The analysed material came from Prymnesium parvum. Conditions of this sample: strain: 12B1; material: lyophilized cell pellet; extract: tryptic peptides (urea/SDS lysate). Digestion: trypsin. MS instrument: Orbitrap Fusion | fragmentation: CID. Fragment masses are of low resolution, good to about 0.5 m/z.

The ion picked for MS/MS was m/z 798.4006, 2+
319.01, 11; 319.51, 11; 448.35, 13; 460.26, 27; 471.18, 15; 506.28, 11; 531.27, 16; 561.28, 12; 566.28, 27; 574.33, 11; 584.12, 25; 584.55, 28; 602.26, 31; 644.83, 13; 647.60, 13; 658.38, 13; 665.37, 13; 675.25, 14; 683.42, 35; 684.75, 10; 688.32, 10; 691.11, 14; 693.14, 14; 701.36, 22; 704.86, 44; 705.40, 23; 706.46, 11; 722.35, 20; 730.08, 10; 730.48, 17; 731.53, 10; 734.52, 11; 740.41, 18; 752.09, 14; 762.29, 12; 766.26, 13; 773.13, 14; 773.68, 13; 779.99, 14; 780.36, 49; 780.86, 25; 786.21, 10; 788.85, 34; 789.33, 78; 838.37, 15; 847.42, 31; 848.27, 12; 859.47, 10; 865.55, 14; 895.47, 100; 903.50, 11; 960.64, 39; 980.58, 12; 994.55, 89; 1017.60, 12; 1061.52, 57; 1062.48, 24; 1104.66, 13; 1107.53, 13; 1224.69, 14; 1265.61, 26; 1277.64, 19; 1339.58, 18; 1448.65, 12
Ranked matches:
#1 GATTGTIVGYNLESGR (99%)
Elemental formula: C67H110N20O25
Mass error: -5.3 ppm
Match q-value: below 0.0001
Source protein: Thioredoxin domain-containing protein (AB1Y20_017319, A0AB34JM49)
Protein positions: 191-206
Organism: Prymnesium parvum
Precursor neutral mass: 1594.787 Da
Order taken from the database: G1-A2, G5-T6, L12-E13, S14-R16
Marked peaks:
448.35	y4 or y8++
471.18	b6-H2O
561.28	y5
574.33	a7
602.26	b7
675.25	y6
701.36	b8
734.52	y14++
740.41	b9-H2O
789.33	precursor-H2O++
838.37	y7
895.47	y8
903.50	b10-H2O
994.55	y9
1107.53	y10
1265.61	y12
1277.64	b13